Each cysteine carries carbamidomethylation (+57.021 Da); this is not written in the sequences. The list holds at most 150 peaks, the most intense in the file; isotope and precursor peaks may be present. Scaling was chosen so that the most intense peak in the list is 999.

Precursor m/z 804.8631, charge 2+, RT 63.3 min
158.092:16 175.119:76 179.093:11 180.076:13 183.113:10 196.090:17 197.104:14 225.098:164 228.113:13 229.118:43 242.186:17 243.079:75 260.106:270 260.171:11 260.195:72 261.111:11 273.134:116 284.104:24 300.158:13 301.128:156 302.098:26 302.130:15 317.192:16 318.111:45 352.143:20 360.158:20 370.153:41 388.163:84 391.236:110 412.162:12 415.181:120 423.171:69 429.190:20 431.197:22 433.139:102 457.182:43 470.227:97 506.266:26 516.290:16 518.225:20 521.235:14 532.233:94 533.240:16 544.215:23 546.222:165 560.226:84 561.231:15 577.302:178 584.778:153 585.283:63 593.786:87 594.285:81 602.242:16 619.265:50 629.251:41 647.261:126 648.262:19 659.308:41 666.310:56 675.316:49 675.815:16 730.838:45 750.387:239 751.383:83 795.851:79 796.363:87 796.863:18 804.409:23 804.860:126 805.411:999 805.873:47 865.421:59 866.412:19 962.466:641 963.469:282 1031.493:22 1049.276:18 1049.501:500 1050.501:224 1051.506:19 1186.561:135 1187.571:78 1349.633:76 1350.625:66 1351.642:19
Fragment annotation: y9 (962.466), y10 (1049.501), y9 M+1 (963.469), b2 (260.106), y7 (750.387), y10 M+1 (1050.501), internal-HS (225.098), internal-YH (301.128), y11-H2O++ (584.778), y11 (1186.561), b5 (647.261), internal-YH-CO (273.134), a4 (532.233), y11++ (593.786), precursor-NH3++ (796.363), b4 (560.226), internal-YHS (388.163), y7 M+1 (751.383), y11++ M+1 (594.285), precursor-H2O++ (795.851), y11 M+1 (1187.571), y1 (175.119), y12 (1349.633), b2-NH3 (243.079), b3 (423.171), y12 M+1 (1350.625), y11-H2O++ M+1 (585.283), y8 (865.421), y12-H2O++ (666.310), a5 (619.265), y12++ (675.316), y13-NH3++ (730.838), b5-H2O (629.251), internal-YHS-H2O (370.153), y10-H2O (1031.493), internal-QYH (429.190), internal-PDSFA (518.225), b5 M+1 (648.262), y10 M+2 (1051.506), precursor-NH3++ M+1 (796.863), a4 M+1 (533.240), y1-NH3 (158.092), y12++ M+1 (675.815), y3 (317.192), y5 (516.290), b4 M+1 (561.231), internal-YH M+1 (302.130), internal-HS-CO (197.104), b2 M+1 (261.111)
Possible sequences: {"MQYHSPDSFAQAAR": 0.99}
Molecular formula: C69H101N21O22S; Theoretical neutral mass: 1607.7151 Da; Mass error: -2.1 ppm; Intensity explained: 65%; Taxon: Ruegeria pomeroyi; Precursor neutral mass: 1607.712 Da; Order not fixed by the main ion series: M1-Q2, S8-F9, A10-Q11

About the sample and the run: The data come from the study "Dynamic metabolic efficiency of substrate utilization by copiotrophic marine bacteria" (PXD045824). The study's record names Alteromonas macleodii and Ruegeria pomeroyi DSS-3. Experimental condition: strain: DSS-3; material: cells; medium: acetate. Digestion of the proteins employed trypsin. Source instrument: Orbitrap Fusion.